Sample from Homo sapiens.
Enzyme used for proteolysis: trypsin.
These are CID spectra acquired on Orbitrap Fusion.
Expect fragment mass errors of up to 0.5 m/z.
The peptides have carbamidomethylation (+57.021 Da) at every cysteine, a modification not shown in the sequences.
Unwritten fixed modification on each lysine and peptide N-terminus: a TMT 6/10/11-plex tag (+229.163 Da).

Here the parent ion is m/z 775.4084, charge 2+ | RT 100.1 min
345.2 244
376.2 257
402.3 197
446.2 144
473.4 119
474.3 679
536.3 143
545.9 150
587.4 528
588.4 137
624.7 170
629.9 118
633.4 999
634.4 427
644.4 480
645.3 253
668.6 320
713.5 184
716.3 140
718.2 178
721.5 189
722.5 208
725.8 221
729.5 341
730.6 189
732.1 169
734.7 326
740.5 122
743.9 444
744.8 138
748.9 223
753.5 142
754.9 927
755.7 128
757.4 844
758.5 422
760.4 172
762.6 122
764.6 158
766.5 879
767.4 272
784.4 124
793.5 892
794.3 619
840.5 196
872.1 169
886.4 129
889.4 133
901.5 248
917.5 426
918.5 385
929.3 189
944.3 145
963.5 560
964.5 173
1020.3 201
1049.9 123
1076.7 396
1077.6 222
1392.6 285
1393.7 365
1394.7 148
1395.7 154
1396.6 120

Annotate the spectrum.
mz,ion
376.2,y1 +K
536.3,y2 +C
633.4,y3 +P
793.5,y4 +C
963.5,y6 +GI
1076.7,y7 +L
345.2,b1 +D
474.3,b2 +E
587.4,b3 +L
644.4,b4 +G
757.4,b5 +I
917.5,b6 +C
766.5,p-H2O^2+
588.4,b3 M+1
634.4,y3 M+1
645.3,b4 M+1
758.5,b5 M+1
964.5,y6 M+1
1077.6,y7 M+1

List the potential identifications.
DELGICPCK
Estimated probability: 99%

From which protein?
RING finger protein 24 (RNF24, Q9Y225), residues 89 to 97.

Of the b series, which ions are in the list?
b1, b2, b3, b4, b5 and b6.